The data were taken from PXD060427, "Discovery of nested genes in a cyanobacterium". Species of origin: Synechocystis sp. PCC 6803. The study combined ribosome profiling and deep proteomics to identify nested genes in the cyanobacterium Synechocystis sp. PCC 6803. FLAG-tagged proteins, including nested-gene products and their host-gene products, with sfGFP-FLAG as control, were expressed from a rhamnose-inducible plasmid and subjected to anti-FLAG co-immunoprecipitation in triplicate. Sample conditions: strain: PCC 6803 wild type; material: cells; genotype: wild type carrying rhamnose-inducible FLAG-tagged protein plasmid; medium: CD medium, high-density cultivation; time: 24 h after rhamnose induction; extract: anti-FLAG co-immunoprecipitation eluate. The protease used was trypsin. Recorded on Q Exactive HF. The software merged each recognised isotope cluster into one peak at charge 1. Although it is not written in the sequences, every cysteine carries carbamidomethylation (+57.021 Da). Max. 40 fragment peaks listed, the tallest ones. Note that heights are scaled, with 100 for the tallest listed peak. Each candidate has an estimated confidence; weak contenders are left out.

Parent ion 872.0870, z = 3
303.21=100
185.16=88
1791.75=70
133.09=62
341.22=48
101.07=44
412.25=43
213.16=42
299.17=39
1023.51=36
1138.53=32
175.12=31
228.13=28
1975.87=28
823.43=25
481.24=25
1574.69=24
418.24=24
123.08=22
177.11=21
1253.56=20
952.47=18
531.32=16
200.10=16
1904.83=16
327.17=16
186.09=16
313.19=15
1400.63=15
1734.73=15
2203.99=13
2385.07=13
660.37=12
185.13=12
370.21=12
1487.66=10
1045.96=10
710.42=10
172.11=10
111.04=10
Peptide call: IVQALNALGCSSFDDAEYEIDKR - very high
Mods: only the fixed ones
Precursor error: +0.4 ppm
Explained intensity: 84%
Taxon: Synechocystis sp.
Precursor neutral mass: 2613.239 Da
Order taken from the database: I1-V2, L5-N6
Ions assigned: {"y1": 175.12, "y2": 303.21, "y3": 418.24, "y4": 531.32, "y5": 660.37, "y6": 823.43, "y7": 952.47, "y8": 1023.51, "y9": 1138.53, "y10": 1253.56, "y11": 1400.63, "y12": 1487.66, "y13": 1574.69, "y14": 1734.73, "y15": 1791.75, "y16": 1904.83, "y17": 1975.87, "b2": 213.16, "b3": 341.22, "b4": 412.25, "b7": 710.42, "y21-NH3": 2385.07, "a2": 185.16, "int. QA-CO": 172.11, "int. AL": 185.13, "int. NA": 186.09, "int. QA": 200.10, "int. VQ": 228.13, "int. VQA": 299.17, "int. QAL": 313.19, "int. ALNA": 370.21, "immonium Q": 101.07}